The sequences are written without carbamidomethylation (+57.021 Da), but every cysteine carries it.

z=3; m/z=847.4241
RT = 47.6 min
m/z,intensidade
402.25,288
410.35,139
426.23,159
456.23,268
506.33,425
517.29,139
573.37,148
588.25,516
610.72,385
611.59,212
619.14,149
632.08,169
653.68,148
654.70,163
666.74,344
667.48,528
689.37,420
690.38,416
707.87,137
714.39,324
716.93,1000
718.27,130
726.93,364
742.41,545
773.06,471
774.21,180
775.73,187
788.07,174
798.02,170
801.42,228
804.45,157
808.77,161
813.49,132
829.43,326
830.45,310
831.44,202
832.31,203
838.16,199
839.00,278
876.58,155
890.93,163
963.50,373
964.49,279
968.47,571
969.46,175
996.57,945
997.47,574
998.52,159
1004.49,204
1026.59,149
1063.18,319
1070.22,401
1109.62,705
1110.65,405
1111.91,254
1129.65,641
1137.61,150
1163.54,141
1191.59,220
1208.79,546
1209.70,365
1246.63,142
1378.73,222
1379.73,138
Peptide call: IRADQSAPEGHGLVLFCTADNLR
Match confidence: fairly high, 90%
Bond coverage: 13 of 22
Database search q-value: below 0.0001
Protein match: Aspartate-semialdehyde dehydrogenase (asd, U1EYL2)
Organism: Cutibacterium granulosum
Annotated peaks: {"996.57": "y8", "1109.62": "y9", "997.47": "y8 13C", "968.47": "b9", "1208.79": "y10", "742.41": "b7", "588.25": "y5", "773.06": "b15²⁺", "506.33": "y13³⁺", "689.37": "y6", "1110.65": "y9 13C", "1070.22": "b20²⁺", "610.72": "b12²⁺", "1209.70": "y10 13C", "666.74": "b13²⁺", "402.25": "y3", "456.23": "b4", "1378.73": "y12", "832.31": "y7-NH3", "969.46": "b9 13C", "517.29": "y4", "1379.73": "y12 13C"}

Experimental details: Species: Cutibacterium granulosum DSM 20700. Proteolysis was carried out with trypsin. Precursors were fragmented using CID; instrument: Orbitrap Fusion Lumos. Fragments were measured at unit resolution, so match them within 0.5 m/z.